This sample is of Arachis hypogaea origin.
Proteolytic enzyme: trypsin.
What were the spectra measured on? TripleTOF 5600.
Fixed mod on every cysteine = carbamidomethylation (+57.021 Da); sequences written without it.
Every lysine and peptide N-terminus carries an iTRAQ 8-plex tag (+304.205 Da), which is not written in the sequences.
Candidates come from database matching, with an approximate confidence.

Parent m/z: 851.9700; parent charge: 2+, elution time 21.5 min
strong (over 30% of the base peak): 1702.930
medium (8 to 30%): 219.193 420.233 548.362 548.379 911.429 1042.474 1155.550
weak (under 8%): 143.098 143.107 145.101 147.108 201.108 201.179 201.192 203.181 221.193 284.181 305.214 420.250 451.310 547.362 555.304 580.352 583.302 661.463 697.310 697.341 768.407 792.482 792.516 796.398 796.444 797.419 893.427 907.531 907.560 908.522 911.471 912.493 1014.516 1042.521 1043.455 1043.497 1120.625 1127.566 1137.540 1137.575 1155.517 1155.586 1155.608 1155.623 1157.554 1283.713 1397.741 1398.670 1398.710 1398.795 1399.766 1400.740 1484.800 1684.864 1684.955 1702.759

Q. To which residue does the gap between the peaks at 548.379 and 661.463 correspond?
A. It works out to 113.084, which fits leucine or isoleucine (L/I) (residue mass 113.084).

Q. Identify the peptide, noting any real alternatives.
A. DYNVDMIPK - confident

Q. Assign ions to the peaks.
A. b1+ (420.233); y1+ (451.310); y2+ (548.379); a2+ (555.304); b2+ (583.302); y3+ (661.463); b3+ (697.341); y4+ (792.482); b4+ (796.398); b5-H2O+ (893.427); y5+ (907.531); b5+ (911.429); b6+ (1042.474); y7+ (1120.625); a7+ (1127.566); b7-H2O+ (1137.540); b7+ (1155.550); y8+ (1283.713)

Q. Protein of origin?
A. Guanosine nucleotide diphosphate dissociation inhibitor (Ahy_A03g010704, A0A445DN92), residues 83 to 91 (other genes whose proteins hold it: 1).